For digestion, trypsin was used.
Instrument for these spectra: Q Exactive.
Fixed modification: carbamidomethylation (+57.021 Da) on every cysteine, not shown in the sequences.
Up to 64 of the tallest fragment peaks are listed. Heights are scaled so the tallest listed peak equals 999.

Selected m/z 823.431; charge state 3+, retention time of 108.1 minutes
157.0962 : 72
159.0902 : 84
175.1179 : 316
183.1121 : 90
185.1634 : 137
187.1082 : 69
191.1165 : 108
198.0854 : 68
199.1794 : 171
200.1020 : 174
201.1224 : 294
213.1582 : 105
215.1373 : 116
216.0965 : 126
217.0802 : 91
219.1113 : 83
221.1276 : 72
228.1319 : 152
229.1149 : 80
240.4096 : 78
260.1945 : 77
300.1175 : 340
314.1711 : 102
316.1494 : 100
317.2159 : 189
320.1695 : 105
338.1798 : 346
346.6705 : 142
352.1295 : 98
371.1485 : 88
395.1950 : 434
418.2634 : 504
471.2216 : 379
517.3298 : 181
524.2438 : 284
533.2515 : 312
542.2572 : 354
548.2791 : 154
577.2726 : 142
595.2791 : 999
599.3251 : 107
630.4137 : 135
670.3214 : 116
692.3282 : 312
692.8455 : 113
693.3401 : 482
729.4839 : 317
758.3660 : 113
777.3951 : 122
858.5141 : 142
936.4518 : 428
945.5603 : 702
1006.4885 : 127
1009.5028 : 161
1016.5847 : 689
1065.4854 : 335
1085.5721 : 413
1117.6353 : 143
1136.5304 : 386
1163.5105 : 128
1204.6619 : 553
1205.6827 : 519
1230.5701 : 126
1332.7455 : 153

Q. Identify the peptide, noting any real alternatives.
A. SIHADAPPFEAQSTASEVLVTGIK
Certainty: very high, 99%
Close rivals: n/a

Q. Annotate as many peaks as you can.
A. 260.1945 y_2 | 317.2159 y_3 | 418.2634 y_4 | 517.3298 y_5 | 630.4137 y_6 | 729.4839 y_7 | 858.5141 y_8 | 945.5603 y_9 | 1016.5847 y_10 | 1117.6353 y_11 | 1204.6619 y_12 | 1332.7455 y_13 | 201.1224 b_2 | 338.1798 b_3 | 524.2438 b_5 | 595.2791 b_6 | 692.3282 b_7 | 346.6705 b_7++ | 395.1950 b_8++ | 936.4518 b_9 | 1065.4854 b_10 | 533.2515 b_10++ | 1136.5304 b_11 | 183.1121 b_2-H2O | 320.1695 b_3-H2O | 577.2726 b_6-H2O | 185.1634 internal VL-CO | 198.0854 internal QS-H2O | 200.1020 internal AQ | 213.1582 internal VL | 216.0965 internal QS | 217.0802 internal SE | 229.1149 internal EV | 316.1494 internal SEV | 471.2216 internal PPFE | 542.2572 internal PPFEA

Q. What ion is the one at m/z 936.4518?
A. The ion observed at m/z 936.4518 is b_9. It represents the first 9 residues (SIHADAPPF), charge 1+.

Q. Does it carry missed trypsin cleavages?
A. Zero missed sites.

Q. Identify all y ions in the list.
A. y2, y3, y4, y5, y6, y7, y8, y9, y10, y11, y12 and y13.